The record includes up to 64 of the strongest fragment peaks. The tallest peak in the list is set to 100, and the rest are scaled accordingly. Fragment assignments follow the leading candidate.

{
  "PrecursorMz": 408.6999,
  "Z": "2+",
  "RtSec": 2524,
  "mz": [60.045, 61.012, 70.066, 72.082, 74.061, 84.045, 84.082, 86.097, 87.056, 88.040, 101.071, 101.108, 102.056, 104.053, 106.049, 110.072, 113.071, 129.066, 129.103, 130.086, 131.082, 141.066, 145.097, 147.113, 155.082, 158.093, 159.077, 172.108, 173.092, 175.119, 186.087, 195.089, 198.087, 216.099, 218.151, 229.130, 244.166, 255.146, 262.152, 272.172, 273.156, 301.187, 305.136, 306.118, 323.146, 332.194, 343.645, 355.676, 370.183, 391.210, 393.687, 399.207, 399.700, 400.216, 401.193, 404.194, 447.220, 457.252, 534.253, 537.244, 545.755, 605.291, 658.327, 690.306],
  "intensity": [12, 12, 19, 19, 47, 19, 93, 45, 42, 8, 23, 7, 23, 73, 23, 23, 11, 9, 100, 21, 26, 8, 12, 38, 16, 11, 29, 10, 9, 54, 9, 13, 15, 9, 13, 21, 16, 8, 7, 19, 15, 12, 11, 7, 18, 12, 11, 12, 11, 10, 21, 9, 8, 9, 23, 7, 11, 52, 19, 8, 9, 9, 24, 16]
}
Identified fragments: y1 +R = 175.119, y5 = 457.252, y5++ = 229.130, y8 +GGS = 658.327, b2 +AS = 159.077, b3 +G = 216.099, y1-NH3 = 158.093, b2-H2O = 141.066, b3-H2O = 198.087, a2 = 131.082, p-H2O++ = 399.700, int. GAG = 186.087, immonium S = 60.045, immonium P = 70.066
Plausible peptides:
1) ASGGSPGAGR - 0.90
Mods: none; Molecular formula: C31H53N13O13; Precursor error: -4.1 ppm; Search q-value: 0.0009; Neutral mass: 815.385 Da; Stretches of unproven order: A1-S2, G4-S5, P6-G9

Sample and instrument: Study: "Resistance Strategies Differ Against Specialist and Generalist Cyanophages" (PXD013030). The sample: organism: Synechococcus; treatment: cyanophage infection. Peptides were produced with trypsin as the protease. Instrument: Q Exactive; fragmentation: HCD.